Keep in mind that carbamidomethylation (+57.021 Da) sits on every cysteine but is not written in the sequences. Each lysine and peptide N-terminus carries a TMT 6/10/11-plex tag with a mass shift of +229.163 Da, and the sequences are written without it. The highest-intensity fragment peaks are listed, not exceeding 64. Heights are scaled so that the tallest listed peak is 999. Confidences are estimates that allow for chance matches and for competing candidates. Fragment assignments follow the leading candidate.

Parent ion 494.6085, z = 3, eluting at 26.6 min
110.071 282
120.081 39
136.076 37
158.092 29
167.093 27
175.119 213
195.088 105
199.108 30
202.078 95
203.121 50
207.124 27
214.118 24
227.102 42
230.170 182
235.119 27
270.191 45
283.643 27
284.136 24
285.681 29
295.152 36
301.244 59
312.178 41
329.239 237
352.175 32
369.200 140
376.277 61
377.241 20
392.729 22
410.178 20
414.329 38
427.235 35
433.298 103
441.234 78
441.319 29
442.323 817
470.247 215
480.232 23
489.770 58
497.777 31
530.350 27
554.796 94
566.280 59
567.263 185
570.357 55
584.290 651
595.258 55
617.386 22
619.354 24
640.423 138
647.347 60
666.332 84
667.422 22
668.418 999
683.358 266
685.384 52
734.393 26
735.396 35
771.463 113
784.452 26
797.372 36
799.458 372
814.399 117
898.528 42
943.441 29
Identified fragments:
175.119: y1
312.178: y2
369.200: y3
470.247: y4
584.290: y5
683.358: y6
814.399: y7
943.441: y8
329.239: b1
442.323: b2
668.418: b4
799.458: b5
898.528: b6
158.092: y1-NH3
295.152: y2-NH3
352.175: y3-NH3
566.280: y5-H2O
567.263: y5-NH3
283.643: y5-H2O 2+
284.136: y5-NH3 2+
666.332: y6-NH3
797.372: y7-NH3
301.244: a1
414.329: a2
640.423: a4
771.463: a5
167.093: GH-CO internal
195.088: GH internal
199.108: PE-CO internal
214.118: VN internal
227.102: PE internal
410.178: NTGH internal
110.071: imm. H
230.170: tag ion
Proposed peptide: VLPEMVNTGHR (confidence 99%)
Modified residues: only the fixed ones
Formula: C61[13C]4H109N18[15N]O18S
Calculated mass: 1480.8023 Da
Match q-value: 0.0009
From protein: Cupin (EU348_09015, A0A411DLV4)
Measured neutral mass: 1480.804 Da

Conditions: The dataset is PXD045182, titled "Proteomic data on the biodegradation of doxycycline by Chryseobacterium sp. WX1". This sample is of Chryseobacterium sp. P567 origin. Conditions of this sample: strain: WX1; material: cells; time: 24 h; medium: doxycycline degradation medium. Digestion enzyme: trypsin. Data were collected with HCD fragmentation on Orbitrap Exploris 480.